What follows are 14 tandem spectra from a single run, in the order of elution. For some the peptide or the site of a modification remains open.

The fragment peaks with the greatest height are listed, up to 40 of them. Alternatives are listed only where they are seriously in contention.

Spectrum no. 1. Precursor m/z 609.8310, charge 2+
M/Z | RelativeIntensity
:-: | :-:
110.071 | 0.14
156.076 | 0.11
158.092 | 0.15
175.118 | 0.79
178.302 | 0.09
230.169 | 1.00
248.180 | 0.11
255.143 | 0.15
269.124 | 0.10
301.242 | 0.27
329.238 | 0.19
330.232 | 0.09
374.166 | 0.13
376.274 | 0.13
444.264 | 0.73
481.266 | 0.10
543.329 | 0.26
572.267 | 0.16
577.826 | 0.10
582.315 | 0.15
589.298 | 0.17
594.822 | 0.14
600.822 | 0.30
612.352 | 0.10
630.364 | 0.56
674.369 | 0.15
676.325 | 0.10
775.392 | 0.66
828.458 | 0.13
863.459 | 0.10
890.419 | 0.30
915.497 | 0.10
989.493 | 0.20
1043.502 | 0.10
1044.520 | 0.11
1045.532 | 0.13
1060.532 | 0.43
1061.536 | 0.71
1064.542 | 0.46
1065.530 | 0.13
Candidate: (tmt)-VDVSPTSQ(deam)R, 99%
Peak identities: 158.092 [y1-17], 175.118 [y1], 230.169 [intact tag], 301.242 [a1], 329.238 [b1], 374.166 [y3-17], 444.264 [b2], 543.329 [b3], 572.267 [y5-17], 589.298 [y5], 600.822 [prec-18(2+)], 612.352 [b4-18], 630.364 [b4], 676.325 [y6], 775.392 [y7], 828.458 [b6], 890.419 [y8], 915.497 [b7]

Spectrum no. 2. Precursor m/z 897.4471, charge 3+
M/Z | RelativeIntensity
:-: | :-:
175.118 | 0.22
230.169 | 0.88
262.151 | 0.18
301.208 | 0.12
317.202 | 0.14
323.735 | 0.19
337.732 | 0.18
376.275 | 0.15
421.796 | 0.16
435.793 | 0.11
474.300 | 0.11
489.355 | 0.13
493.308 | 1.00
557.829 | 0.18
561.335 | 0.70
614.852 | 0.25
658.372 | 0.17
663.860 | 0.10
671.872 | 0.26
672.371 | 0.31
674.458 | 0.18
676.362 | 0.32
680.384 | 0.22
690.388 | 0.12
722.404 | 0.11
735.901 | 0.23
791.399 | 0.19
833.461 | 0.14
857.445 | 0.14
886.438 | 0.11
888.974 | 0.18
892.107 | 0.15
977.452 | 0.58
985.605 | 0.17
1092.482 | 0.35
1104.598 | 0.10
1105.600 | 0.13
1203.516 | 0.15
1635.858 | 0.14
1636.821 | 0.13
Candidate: (tmt)-SK(tmt)PVDENNQQDGEDDSLVSR, 99%
Peak identities: 175.118 [y1], 230.169 [intact tag], 262.151 [y2], 317.202 [b1], 337.732 [b2(2+)], 435.793 [b4(2+)], 474.300 [y4], 493.308 [b5(2+)], 557.829 [b6(2+)], 561.335 [y5], 614.852 [b7(2+)], 671.872 [b8(2+)], 672.371 [b8(2+) 13C], 674.458 [b2], 676.362 [y6], 735.901 [b9(2+)], 791.399 [y7], 857.445 [b11(2+)], 977.452 [y9], 985.605 [b5], 1092.482 [y10], 1203.516 [y11-17]

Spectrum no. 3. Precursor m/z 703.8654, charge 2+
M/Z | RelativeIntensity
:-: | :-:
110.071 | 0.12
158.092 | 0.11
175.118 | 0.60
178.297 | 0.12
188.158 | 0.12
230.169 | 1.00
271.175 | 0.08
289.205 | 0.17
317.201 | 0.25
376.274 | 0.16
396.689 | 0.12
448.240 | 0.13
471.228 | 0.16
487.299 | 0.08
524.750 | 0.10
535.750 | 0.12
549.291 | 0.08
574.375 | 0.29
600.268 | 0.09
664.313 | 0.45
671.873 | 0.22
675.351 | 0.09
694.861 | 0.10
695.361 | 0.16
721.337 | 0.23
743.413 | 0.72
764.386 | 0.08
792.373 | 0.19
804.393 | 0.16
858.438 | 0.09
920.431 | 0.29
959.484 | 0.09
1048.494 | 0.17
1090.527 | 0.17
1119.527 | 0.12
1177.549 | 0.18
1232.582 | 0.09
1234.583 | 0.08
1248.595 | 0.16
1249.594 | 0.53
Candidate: (tmt)-SMTDGAQQALR, 99%
Peak identities: 158.092 [y1-17], 175.118 [y1], 230.169 [intact tag], 271.175 [y2-17], 289.205 [a1], 317.201 [b1], 448.240 [b2], 487.299 [y4], 549.291 [b3], 664.313 [b4], 694.861 [prec-18(2+)], 695.361 [prec-18(2+) 13C], 721.337 [b5], 743.413 [y7], 792.373 [b6], 858.438 [y8], 920.431 [b7], 959.484 [y9], 1048.494 [b8], 1090.527 [y10], 1119.527 [b9]

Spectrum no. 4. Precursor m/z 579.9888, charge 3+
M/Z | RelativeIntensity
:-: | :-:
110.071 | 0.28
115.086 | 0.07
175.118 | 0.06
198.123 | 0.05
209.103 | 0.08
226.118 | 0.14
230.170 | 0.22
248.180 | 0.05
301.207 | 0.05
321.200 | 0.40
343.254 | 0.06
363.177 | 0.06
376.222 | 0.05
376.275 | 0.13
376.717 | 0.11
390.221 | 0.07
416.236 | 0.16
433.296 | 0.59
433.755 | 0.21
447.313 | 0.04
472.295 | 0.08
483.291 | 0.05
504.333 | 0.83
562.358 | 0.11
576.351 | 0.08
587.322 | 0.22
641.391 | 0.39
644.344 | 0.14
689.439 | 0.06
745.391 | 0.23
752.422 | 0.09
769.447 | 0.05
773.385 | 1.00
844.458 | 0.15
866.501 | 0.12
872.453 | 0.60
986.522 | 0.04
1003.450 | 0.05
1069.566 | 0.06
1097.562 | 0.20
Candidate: (tmt)-LEDGEVPQHAGK(tmt), 99%
Peak identities: 110.071 [immonium H], 198.123 [internal PQ-28], 209.103 [internal HA], 226.118 [internal PQ], 230.170 [intact tag], 321.200 [y4(2+)], 343.254 [b1], 363.177 [internal PQH], 376.275 [y1], 376.717 [y5-17(2+)], 433.296 [y2], 433.755 [y6(2+)], 472.295 [b2], 483.291 [y7(2+)], 504.333 [y3], 587.322 [b3], 641.391 [y4], 644.344 [b4], 745.391 [a5], 752.422 [y5-17], 769.447 [y5], 773.385 [b5], 844.458 [a6], 866.501 [y6], 872.453 [b6], 1069.566 [a8], 1097.562 [b8]

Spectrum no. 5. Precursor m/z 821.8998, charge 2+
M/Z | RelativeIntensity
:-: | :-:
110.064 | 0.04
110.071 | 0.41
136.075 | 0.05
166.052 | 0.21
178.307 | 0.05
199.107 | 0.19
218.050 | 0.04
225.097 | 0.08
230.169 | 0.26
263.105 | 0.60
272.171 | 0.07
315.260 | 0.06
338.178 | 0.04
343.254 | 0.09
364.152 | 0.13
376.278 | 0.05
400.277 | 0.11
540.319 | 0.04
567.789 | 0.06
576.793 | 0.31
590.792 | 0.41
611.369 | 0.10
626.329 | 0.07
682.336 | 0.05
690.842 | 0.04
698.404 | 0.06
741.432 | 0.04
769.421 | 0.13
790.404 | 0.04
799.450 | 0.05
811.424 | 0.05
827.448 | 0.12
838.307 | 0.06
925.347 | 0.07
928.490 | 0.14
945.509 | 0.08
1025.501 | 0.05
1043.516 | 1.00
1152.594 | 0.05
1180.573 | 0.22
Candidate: (tmt)-LGPNSETDHVTPM(ox), 98%
Peak identities: 110.071 [immonium H], 166.052 [y1], 199.107 [y2-64], 230.169 [intact tag], 263.105 [y2], 315.260 [a1], 343.254 [b1], 364.152 [y3], 400.277 [b2], 590.792 [b9(2+)], 611.369 [b4], 682.336 [b11-17(2+)], 690.842 [b11(2+)], 698.404 [b5], 799.450 [a6], 827.448 [b6], 928.490 [b7], 1025.501 [b8-18], 1043.516 [b8], 1180.573 [b9]

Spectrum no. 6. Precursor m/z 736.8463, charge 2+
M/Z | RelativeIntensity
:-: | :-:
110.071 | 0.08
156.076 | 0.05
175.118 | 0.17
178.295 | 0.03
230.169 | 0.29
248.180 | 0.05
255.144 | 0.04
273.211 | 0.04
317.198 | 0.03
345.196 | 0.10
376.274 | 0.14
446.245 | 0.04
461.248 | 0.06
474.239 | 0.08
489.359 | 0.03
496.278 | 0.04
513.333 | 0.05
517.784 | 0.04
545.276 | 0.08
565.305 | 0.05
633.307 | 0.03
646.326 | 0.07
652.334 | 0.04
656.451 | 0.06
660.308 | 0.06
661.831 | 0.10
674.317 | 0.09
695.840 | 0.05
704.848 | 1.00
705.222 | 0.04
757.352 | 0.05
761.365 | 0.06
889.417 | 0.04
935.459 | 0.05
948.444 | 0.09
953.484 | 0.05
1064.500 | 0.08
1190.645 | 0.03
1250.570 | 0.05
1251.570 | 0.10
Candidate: (tmt)-DEAEM(ox)SSW(kyn)LR, 85%
Peak identities: 175.118 [y1], 230.169 [intact tag], 317.198 [a1], 345.196 [b1], 446.245 [a2], 461.248 [y3-17], 474.239 [b2], 545.276 [b3], 565.305 [y4], 646.326 [a4], 652.334 [y5], 674.317 [b4], 704.848 [prec-64(2+)], 757.352 [b5-64], 935.459 [y8-64], 1064.500 [y9-64]

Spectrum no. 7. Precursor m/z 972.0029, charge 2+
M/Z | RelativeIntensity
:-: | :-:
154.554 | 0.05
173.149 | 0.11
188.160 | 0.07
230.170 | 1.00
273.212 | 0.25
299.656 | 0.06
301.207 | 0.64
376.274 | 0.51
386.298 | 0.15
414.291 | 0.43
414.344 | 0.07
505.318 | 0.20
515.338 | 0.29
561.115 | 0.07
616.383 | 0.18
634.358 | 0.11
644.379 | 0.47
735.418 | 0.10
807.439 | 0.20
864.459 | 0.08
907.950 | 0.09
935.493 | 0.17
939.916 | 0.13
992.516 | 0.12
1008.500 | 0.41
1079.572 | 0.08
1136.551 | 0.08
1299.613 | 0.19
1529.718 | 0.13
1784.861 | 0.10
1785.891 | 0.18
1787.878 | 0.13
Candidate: (tmt)-ALTEYQGSETEEK(tmt), 99%
Peak identities: 230.170 [intact tag], 273.212 [a1], 301.207 [b1], 376.274 [y1], 386.298 [a2], 414.291 [b2], 505.318 [y2], 515.338 [b3], 616.383 [a4], 634.358 [y3], 644.379 [b4], 735.418 [y4], 807.439 [b5], 864.459 [y5], 935.493 [b6], 992.516 [b7], 1008.500 [y7], 1079.572 [b8], 1136.551 [y8], 1299.613 [y9], 1529.718 [y11]

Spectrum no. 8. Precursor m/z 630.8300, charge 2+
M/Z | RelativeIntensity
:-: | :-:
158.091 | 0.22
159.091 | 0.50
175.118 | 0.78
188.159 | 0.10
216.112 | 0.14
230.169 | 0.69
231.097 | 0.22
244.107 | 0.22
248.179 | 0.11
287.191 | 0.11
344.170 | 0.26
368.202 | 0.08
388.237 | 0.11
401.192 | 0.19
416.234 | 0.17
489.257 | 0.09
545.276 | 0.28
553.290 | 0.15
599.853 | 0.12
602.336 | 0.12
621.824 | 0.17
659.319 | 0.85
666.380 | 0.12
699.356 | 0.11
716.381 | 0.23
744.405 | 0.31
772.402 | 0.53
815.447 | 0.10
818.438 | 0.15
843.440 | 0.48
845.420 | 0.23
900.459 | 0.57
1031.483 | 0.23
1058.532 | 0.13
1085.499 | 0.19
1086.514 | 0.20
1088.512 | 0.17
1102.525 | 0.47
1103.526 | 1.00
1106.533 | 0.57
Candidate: (tmt)-GEENLAGWR, 99%
Peak identities: 158.091 [y1-17], 159.091 [immonium W], 175.118 [y1], 216.112 [internal GW-28], 230.169 [intact tag], 244.107 [internal GW], 287.191 [b1], 344.170 [y2-17], 388.237 [a2], 401.192 [y3-17], 416.234 [b2], 489.257 [y4], 545.276 [b3], 602.336 [y5], 621.824 [prec-18(2+)], 659.319 [b4], 699.356 [y6-17], 716.381 [y6], 744.405 [a5], 772.402 [b5], 815.447 [a6], 843.440 [b6], 845.420 [y7], 900.459 [b7]

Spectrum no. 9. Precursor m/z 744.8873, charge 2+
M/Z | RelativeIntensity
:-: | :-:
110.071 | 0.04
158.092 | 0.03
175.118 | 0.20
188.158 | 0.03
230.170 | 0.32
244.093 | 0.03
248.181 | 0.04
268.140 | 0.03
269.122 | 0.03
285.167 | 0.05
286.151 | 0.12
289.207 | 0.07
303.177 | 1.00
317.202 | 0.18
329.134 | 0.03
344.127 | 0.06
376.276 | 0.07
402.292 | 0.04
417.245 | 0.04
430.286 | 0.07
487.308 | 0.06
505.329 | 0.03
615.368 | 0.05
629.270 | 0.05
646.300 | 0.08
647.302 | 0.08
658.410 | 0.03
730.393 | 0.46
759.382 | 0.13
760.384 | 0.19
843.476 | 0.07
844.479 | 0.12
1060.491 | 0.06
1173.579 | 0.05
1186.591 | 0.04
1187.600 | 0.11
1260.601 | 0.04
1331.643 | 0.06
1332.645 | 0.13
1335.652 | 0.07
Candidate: (tmt)-SLGQDIPMDQR, 99%
Peak identities: 158.092 [y1-17], 175.118 [y1], 230.170 [intact tag], 244.093 [internal QD], 285.167 [y2-18], 286.151 [y2-17], 289.207 [a1], 303.177 [y2], 317.202 [b1], 344.127 [internal PMD], 402.292 [a2], 430.286 [b2], 487.308 [b3], 615.368 [b4], 629.270 [y5-17], 646.300 [y5], 730.393 [b5], 759.382 [y6], 843.476 [b6], 1186.591 [b9]

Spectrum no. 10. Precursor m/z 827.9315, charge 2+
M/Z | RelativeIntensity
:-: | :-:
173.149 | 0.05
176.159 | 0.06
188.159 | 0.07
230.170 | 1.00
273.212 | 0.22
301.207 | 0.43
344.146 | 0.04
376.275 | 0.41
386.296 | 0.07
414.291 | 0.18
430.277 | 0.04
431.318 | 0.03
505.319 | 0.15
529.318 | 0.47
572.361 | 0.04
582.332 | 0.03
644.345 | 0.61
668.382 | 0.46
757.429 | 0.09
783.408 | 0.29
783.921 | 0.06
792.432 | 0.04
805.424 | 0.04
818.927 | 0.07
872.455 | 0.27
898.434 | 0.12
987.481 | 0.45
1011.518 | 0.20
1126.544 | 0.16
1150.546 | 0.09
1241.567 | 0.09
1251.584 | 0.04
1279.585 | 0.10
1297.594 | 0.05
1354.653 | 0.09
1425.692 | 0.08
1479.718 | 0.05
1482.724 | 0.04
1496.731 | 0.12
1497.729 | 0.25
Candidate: (tmt)-ALDDLDDYEK(tmt), 99%
Peak identities: 230.170 [intact tag], 273.212 [a1], 301.207 [b1], 344.146 [internal LDD], 376.275 [y1], 386.296 [a2], 414.291 [b2], 505.319 [y2], 529.318 [b3], 644.345 [b4], 668.382 [y3], 757.429 [b5], 783.408 [y4], 818.927 [prec-18(2+)], 872.455 [b6], 898.434 [y5], 987.481 [b7], 1011.518 [y6], 1126.544 [y7], 1150.546 [b8], 1241.567 [y8], 1279.585 [b9], 1354.653 [y9]

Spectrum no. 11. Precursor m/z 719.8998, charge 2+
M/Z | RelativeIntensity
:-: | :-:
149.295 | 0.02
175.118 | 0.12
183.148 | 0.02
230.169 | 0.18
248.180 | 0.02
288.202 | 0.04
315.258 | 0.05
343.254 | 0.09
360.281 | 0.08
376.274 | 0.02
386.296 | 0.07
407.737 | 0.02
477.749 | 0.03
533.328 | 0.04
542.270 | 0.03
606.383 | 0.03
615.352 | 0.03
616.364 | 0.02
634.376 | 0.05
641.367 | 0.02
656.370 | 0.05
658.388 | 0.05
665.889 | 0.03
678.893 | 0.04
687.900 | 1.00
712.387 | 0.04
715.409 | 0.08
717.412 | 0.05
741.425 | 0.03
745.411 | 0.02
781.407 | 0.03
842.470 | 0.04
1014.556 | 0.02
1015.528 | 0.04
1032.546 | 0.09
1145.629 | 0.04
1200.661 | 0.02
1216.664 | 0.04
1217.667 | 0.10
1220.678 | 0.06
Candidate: (tmt)-LW(kyn)TM(ox)PISSVR, 90%
Peak identities: 175.118 [y1], 230.169 [intact tag], 315.258 [a1], 343.254 [b1], 533.328 [b2], 606.383 [a3], 616.364 [b3-18], 634.376 [b3], 641.367 [y6-17], 658.388 [y6], 687.900 [prec-64(2+)], 717.412 [b4-64], 741.425 [y7-64], 781.407 [b4], 842.470 [y8-64], 1032.546 [y9-64]

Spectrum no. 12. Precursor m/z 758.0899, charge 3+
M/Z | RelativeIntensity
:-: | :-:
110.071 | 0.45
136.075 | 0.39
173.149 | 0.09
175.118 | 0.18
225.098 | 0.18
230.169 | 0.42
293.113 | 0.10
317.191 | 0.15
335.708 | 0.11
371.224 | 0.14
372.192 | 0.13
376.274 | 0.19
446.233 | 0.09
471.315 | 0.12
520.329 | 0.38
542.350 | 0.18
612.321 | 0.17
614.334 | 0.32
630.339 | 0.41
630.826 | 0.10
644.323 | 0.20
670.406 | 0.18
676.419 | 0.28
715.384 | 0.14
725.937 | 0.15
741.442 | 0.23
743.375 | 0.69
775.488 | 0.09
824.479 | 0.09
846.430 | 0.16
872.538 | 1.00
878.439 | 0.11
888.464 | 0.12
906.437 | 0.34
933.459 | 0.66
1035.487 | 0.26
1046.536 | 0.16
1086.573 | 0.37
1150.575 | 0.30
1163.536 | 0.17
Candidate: (tmt)-QLAQAM(ox)FDHIPVGVGSK(tmt), 99%
Peak identities: 110.071 [immonium H], 230.169 [intact tag], 376.274 [y1], 471.315 [b2], 520.329 [y3], 542.350 [b3], 644.323 [b9(2+)], 670.406 [b4], 676.419 [y5], 741.442 [b5], 775.488 [y6], 824.479 [b6-64], 872.538 [y7], 1086.573 [b8-64], 1150.575 [b8]

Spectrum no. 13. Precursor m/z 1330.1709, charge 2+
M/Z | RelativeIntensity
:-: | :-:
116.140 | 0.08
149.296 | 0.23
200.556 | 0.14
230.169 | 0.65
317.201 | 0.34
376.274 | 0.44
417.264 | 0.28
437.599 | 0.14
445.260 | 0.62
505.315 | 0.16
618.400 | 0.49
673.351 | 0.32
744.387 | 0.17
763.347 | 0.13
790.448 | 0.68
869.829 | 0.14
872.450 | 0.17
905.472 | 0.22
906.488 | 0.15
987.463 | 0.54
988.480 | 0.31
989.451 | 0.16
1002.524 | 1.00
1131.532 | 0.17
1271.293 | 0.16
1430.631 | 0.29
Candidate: (tmt)-SQPMAQDSGPSDLLPN(deam)GDLEK(tmt) via the M+1 peak, 90%
Peak identities: 230.169 [intact tag], 317.201 [b1], 376.274 [y1], 417.264 [a2], 445.260 [b2], 505.315 [y2], 618.400 [y3], 673.351 [b4], 744.387 [b5], 790.448 [y5], 872.450 [b6], 905.472 [y6], 987.463 [b7], 1002.524 [y7], 1131.532 [b9], 1430.631 [b12]

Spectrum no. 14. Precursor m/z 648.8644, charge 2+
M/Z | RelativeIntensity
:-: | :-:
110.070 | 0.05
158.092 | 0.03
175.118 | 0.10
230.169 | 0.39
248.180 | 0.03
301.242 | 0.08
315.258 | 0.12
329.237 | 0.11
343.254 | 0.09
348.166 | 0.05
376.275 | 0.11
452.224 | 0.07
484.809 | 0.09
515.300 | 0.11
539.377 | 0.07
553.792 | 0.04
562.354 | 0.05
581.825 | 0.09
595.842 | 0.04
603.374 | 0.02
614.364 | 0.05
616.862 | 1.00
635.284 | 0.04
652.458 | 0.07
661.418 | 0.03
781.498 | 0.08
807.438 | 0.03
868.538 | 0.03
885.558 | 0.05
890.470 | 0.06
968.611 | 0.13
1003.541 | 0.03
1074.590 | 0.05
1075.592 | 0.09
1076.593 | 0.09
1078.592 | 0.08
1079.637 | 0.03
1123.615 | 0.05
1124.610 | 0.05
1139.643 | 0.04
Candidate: (tmt)-LM(ox)LLESW(kyn)R, 40%
Peak identities: 158.092 [y1-17], 175.118 [y1], 230.169 [intact tag], 315.258 [a1], 343.254 [b1], 348.166 [y2-17], 452.224 [y3], 539.377 [b3-64], 603.374 [b3], 616.862 [prec-64(2+)], 652.458 [b4-64], 781.498 [b5-64], 807.438 [y6], 868.538 [b6-64], 890.470 [y7-64]

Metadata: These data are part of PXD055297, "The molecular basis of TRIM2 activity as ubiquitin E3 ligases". Species listed for the study: Homo sapiens and Mus musculus. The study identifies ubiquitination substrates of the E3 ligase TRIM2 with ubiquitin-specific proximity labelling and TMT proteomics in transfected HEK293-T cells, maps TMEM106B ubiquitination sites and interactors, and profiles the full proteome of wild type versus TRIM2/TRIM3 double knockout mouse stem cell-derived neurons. Sample details: method: TMT isobaric labelling, high pH reversed-phase fractionation, nanoLC-MS/MS DDA; fraction: fraction 7. Digestion was done with trypsin. The experiment used HCD for fragmentation.